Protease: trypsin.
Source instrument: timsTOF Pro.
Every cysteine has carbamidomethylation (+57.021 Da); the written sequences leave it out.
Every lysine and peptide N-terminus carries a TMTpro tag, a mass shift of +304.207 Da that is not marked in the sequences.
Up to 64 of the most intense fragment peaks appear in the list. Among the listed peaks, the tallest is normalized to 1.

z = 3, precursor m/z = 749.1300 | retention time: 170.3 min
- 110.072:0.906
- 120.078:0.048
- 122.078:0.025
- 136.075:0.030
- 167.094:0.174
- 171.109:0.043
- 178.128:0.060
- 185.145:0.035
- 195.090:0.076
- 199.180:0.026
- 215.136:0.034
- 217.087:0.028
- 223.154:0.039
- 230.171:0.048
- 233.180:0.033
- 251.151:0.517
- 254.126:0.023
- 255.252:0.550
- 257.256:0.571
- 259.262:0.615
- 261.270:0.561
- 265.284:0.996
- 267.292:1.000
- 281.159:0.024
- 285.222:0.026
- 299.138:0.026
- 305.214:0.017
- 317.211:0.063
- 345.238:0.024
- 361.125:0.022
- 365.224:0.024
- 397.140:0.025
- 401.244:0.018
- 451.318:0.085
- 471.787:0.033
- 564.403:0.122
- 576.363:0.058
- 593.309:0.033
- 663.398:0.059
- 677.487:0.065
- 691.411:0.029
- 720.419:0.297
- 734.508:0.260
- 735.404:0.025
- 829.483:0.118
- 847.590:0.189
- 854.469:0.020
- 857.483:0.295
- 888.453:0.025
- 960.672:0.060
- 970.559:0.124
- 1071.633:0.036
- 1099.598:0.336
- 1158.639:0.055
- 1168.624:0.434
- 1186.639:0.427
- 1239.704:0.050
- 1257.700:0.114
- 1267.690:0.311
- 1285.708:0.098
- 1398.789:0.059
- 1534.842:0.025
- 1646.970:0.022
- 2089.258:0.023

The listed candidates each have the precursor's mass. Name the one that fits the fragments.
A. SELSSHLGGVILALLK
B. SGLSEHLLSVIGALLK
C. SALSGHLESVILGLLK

C
The matched b and y ions number 3 for A, 3 for B and 15 for C.

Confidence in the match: firm
Peak assignments:
mz,ion
451.32,y1+
564.40,y2+
677.49,y3+
734.51,y4+
847.59,y5+
960.67,y6+
576.36,b3+
663.40,b4+
720.42,b5+
857.48,b6+
970.56,b7+
1099.60,b8+
1186.64,b9+
1285.71,b10+
1398.79,b11+
1168.62,b9-H2O+
1267.69,b10-H2O+
829.48,a6+
1158.64,a9+
110.07,immonium H
305.21,intact tag